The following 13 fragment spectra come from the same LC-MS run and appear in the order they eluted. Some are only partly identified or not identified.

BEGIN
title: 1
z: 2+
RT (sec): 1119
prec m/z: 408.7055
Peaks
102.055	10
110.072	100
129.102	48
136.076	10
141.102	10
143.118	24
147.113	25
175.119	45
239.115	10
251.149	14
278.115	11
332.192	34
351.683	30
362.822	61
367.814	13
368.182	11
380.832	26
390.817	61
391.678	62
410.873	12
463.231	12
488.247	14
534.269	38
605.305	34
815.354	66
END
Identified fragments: 129.102 is y(1)-H2O; 147.113 is y(1); 332.192 is y(3); 351.683 is y(7)^2+; 463.231 is y(4); 534.269 is y(5); 605.305 is y(6)
Top hit: NPAAMGQK [99%]

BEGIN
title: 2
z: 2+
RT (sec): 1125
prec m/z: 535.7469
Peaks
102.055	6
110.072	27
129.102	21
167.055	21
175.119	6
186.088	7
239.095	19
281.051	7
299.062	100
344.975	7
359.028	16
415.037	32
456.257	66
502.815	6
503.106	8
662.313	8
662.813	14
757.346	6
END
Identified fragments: 175.119 is y(1); 186.088 is b(3); 456.257 is y(4); 757.346 is y(7)
Top hit: AGGQADDPPSR [85%]

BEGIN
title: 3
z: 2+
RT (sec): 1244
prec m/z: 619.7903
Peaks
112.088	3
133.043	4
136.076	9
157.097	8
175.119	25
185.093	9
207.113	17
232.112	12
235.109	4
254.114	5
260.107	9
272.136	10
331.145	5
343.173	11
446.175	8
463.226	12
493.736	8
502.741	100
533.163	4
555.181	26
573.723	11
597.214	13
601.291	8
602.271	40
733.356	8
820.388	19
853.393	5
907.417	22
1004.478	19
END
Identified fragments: 112.088 is imm. R-NH3; 136.076 is imm. Y; 157.097 is internal PS-CO; 175.119 is y(1); 185.093 is internal PS; 207.113 is a(2); 235.109 is b(2); 272.136 is y(3)-NH3; 463.226 is y(5); 493.736 is y(11)-H2O^2+; 502.741 is y(11)^2+; 733.356 is y(8); 820.388 is y(9); 907.417 is y(10); 1004.478 is y(11)
Top hit: YAPSSGNVSSGGR [98%]

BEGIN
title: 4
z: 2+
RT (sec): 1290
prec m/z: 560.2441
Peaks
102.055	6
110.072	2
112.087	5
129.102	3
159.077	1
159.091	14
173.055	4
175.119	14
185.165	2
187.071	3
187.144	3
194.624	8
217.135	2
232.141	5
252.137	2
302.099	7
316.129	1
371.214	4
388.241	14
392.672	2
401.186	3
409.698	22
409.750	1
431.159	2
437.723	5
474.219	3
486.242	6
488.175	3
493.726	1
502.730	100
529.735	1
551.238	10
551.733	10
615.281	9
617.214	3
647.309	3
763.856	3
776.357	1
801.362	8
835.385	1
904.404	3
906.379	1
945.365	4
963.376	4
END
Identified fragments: 102.055 is a(1); 112.087 is imm. R-NH3; 159.077 is a(2); 159.091 is imm. W; 175.119 is y(1); 187.071 is b(2); 232.141 is y(2); 252.137 is y(4)^2+; 302.099 is b(3); 401.186 is y(6)-NH3^2+; 409.698 is y(6)^2+; 486.242 is y(4)-NH3; 488.175 is internal GDEW; 551.238 is precursor-H2O^2+; 551.733 is precursor-NH3^2+; 617.214 is b(5); 801.362 is y(6)-NH3; 945.365 is b(8)
Top hit: EGDEWRDGR [40%]; or EGDEWDRGR [15%]

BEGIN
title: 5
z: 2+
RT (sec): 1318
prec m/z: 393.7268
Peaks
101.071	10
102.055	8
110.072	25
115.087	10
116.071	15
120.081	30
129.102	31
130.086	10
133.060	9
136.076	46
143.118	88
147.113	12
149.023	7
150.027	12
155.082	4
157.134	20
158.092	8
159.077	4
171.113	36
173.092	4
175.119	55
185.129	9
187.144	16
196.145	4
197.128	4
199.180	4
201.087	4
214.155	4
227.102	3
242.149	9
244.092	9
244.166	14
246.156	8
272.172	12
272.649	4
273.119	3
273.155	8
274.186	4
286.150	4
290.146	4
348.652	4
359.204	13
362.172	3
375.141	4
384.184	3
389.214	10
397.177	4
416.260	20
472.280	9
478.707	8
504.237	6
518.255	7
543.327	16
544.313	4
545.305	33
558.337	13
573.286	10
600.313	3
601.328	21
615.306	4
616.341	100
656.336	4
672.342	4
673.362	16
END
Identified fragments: 101.071 is imm. Q; 102.055 is imm. E; 143.118 is a(2); 158.092 is y(1)-NH3; 171.113 is b(2); 173.092 is internal AE-CO; 175.119 is y(1); 201.087 is internal AE; 214.155 is a(3); 242.149 is b(3); 273.155 is y(4)^2+; 286.150 is y(2)-NH3; 416.260 is y(3); 545.305 is y(4); 616.341 is y(5)
Top hit: AVAELQR [50%]

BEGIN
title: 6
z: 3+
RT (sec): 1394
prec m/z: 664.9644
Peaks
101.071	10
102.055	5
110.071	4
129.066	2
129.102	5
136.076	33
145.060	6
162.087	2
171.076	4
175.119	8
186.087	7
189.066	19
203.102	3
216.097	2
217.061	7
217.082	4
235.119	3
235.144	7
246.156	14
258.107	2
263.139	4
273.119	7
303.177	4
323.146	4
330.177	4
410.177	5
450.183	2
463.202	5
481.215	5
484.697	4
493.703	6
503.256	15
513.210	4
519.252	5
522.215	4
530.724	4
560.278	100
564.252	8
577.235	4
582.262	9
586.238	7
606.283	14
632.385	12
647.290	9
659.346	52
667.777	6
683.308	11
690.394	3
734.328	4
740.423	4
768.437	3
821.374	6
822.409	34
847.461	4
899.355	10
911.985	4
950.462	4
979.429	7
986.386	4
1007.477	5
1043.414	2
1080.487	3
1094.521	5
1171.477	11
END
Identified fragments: -
Top hit: not identified
Several fragments fit a peptide of similar m/z: LGKPHVPPAKPADAVGASEQSTTTGTSQSSEAGR, charge 5, m/z 664.74; its peaks: 175.119 is y(1); 303.177 is y(3); 519.252 is y(5); 606.283 is y(6); 632.385 is b(6); 821.374 is y(8); 1080.487 is y(11)

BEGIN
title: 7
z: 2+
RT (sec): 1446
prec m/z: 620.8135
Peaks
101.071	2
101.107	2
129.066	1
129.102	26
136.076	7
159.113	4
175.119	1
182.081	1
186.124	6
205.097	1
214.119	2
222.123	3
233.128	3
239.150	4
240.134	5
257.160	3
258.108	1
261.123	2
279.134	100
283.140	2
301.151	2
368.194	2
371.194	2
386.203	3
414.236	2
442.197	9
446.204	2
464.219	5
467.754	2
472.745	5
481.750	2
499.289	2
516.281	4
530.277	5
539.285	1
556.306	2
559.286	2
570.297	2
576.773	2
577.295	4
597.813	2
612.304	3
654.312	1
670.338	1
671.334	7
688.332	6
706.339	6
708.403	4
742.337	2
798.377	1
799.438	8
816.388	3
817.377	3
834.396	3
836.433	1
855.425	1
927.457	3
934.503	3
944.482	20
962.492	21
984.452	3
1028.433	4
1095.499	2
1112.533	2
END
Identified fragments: -
Top hit: no peptide assigned

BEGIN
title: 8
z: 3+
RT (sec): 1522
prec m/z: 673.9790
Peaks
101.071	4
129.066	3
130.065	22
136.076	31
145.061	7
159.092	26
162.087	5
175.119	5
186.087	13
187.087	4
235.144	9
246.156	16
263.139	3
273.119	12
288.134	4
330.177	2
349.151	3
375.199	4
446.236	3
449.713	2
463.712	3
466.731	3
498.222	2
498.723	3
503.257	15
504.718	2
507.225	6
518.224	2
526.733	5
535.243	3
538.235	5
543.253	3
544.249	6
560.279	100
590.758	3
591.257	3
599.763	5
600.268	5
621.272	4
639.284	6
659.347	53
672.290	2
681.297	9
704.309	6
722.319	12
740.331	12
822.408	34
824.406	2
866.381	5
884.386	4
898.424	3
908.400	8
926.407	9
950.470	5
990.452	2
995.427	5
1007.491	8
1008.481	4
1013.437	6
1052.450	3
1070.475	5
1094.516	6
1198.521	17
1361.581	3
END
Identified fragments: -
Top hit: not identified

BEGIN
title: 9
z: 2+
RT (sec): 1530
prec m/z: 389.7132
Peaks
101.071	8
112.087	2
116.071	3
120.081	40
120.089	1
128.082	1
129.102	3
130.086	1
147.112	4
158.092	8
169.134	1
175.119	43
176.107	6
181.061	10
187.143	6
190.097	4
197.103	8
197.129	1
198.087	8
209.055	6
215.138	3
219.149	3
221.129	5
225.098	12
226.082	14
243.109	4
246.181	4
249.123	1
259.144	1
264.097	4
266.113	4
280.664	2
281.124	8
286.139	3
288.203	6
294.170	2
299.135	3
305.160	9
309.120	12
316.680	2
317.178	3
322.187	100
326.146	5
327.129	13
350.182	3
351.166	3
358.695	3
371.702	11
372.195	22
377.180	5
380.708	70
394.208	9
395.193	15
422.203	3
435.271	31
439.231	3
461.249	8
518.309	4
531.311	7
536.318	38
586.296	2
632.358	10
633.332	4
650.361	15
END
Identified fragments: 112.087 is imm. R-NH3; 120.081 is imm. F; 158.092 is a(2); 175.119 is y(1); 221.129 is internal TF-CO; 225.098 is b(3)-H2O; 226.082 is b(3)-NH3; 243.109 is b(3); 249.123 is internal TF; 288.203 is y(2); 326.146 is b(4)-H2O; 327.129 is b(4)-NH3; 377.180 is internal AGTF; 380.708 is precursor-H2O^2+; 435.271 is y(3); 518.309 is y(4)-H2O; 536.318 is y(4); 586.296 is b(6)-H2O
Top hit: NAGTFLR [45%]

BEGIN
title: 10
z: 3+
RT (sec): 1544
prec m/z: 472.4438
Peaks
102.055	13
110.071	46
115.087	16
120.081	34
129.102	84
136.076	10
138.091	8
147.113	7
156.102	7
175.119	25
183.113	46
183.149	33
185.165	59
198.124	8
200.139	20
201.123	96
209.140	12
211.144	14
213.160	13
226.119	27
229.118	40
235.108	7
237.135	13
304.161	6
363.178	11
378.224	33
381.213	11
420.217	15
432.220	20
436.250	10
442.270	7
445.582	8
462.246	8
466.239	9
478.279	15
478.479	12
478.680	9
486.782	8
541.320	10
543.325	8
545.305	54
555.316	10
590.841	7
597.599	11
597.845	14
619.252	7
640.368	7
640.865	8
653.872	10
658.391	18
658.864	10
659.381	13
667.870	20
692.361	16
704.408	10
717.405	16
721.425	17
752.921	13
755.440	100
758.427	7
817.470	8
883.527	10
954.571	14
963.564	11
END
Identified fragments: -
Top hit: unassigned

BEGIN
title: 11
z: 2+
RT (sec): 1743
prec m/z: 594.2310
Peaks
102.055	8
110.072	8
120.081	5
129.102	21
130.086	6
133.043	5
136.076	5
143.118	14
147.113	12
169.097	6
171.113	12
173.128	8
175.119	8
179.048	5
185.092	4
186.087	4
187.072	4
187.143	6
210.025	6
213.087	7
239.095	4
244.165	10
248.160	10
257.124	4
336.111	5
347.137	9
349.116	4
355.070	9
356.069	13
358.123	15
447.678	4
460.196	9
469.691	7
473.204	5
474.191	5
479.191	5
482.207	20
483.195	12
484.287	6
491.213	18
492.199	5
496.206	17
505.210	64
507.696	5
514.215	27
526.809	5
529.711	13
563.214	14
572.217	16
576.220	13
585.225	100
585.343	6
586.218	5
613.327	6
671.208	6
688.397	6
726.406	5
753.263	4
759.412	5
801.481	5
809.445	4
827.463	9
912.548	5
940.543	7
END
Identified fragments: -
Top hit: no confident match

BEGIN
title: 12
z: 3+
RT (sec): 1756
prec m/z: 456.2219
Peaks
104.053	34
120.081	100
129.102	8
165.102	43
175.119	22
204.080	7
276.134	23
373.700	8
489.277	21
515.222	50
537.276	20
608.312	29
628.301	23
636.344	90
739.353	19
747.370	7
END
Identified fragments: 104.053 is imm. M; 120.081 is imm. F; 175.119 is y(1); 276.134 is internal FQ; 515.222 is b(4); 537.276 is y(4); 608.312 is y(5); 628.301 is b(5); 739.353 is y(6)
Top hit: DRNEIMASFQR [98%]

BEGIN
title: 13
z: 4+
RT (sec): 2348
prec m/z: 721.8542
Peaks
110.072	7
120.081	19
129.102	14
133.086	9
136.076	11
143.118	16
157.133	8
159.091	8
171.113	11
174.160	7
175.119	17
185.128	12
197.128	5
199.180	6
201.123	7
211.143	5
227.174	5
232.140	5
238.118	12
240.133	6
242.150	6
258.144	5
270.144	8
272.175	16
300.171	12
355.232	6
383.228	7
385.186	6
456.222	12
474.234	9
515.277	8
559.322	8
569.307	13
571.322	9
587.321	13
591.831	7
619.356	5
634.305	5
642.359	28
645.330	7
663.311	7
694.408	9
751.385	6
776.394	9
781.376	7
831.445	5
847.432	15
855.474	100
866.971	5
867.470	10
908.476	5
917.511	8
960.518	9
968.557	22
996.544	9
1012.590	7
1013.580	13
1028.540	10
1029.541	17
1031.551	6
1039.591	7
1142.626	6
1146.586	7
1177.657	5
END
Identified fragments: -
Top hit: not identified

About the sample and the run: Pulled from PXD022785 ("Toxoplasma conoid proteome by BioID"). The biological material was derived from Toxoplasma gondii RH. Protein digestion was performed with trypsin. Spectra from Q Exactive.